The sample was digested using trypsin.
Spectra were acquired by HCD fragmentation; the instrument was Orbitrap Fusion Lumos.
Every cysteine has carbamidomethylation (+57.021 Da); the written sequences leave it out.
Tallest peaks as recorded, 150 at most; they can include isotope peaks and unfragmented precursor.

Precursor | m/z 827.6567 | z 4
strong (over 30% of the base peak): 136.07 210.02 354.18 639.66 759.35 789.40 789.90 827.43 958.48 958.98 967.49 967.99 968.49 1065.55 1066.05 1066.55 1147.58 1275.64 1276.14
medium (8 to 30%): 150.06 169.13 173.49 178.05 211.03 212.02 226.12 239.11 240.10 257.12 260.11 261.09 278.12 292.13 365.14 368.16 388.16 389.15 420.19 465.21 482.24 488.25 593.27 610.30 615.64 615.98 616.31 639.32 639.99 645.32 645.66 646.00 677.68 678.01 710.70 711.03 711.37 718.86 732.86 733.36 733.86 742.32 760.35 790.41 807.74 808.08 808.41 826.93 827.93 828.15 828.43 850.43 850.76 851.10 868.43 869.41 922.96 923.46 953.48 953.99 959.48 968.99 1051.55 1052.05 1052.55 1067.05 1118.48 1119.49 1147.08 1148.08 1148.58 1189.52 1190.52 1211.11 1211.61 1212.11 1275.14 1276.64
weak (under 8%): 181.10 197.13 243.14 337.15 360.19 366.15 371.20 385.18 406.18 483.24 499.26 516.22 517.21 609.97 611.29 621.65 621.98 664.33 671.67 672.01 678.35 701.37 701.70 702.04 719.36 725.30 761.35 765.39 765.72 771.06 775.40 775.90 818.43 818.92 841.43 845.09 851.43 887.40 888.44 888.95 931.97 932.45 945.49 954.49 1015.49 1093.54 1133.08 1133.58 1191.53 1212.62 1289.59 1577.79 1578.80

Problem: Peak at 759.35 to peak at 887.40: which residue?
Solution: The separation is 128.05, consistent with glutamine (Q) at residue mass 128.06.

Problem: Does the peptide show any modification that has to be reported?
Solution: No modifications to list.

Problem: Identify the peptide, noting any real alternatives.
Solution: RPTEQQQPQPHHIPTSAPVYQQPQQQQM
Posterior probability: 99%

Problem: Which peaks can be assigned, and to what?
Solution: 136.07 imm(Y); 150.06 y1; 169.13 int(PV-CO); 197.13 int(PV); 226.12 int(QP); 257.12 int(QQ); 260.11 y2-H2O; 261.09 y2-NH3; 278.12 y2; 292.13 int(YQ); 354.18 int(QQP); 360.19 int(PVY); 385.18 int(QQQ); 388.16 y3-H2O; 389.15 y3-NH3; 406.18 y3; 420.19 int(YQQ); 482.24 int(QQQP); 483.24 int(QQQP) iso1; 488.25 int(PVYQ); 516.22 y4-H2O; 517.21 y4-NH3; 610.30 int(PQQQQ); 611.29 int(PQQQQ) iso1; 616.31 int(PVYQQ); 621.65 b16³⁺; 621.98 b16³⁺ iso1; 645.32 b17³⁺; 645.66 b17³⁺ iso1; 646.00 b17³⁺ iso2; 664.33 b11²⁺; 677.68 b18³⁺; 678.01 b18³⁺ iso1; 678.35 b18³⁺ iso2; 710.70 b19³⁺; 711.03 b19³⁺ iso1; 711.37 b19³⁺ iso2; 732.86 b12²⁺; 733.36 b12²⁺ iso1; 733.86 b12²⁺ iso2; 742.32 y6-NH3; 759.35 y6; 760.35 y6 iso1; 761.35 y6 iso2; 789.40 b13²⁺; 789.90 b13²⁺ iso1; 790.41 b13²⁺ iso2; 807.74 b21³⁺; 808.08 b21³⁺ iso1; 808.41 b21³⁺ iso2; 850.43 b22³⁺; 850.76 b22³⁺ iso1; 851.10 b22³⁺ iso2; 851.43 b22³⁺ iso3; 868.43 b7; 887.40 y7; 922.96 b16-H2O²⁺; 923.46 b16-H2O²⁺ iso1; 931.97 b16²⁺; 958.48 b17-H2O²⁺; 958.98 b17-H2O²⁺ iso1; 959.48 b17-H2O²⁺ iso2; 967.49 b17²⁺; 967.99 b17²⁺ iso1; 968.49 b17²⁺ iso2; 968.99 b17²⁺ iso3; 1065.55 b19²⁺; 1066.05 b19²⁺ iso1; 1066.55 b19²⁺ iso2; 1067.05 b19²⁺ iso3; 1093.54 b9; 1147.08 b20²⁺; 1147.58 b20²⁺ iso1; 1148.08 b20²⁺ iso2; 1148.58 b20²⁺ iso3; 1211.11 b21²⁺; 1211.61 b21²⁺ iso1; 1212.11 b21²⁺ iso2; 1212.62 b21²⁺ iso3; 1275.14 b22²⁺; 1275.64 b22²⁺ iso1; 1276.14 b22²⁺ iso2; 1276.64 b22²⁺ iso3; 1577.79 b13; 1578.80 b13 iso1

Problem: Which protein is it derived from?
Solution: LIM and SH3 domain protein 1 (Lasp1, Q61792), residues 154 to 181.

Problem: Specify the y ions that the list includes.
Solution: y1, y2, y3, y6 and y7.

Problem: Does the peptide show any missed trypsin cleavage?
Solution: No site was missed.

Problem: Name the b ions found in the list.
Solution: b7, b9, b11, b12, b13, b16, b17, b18, b19, b20, b21 and b22.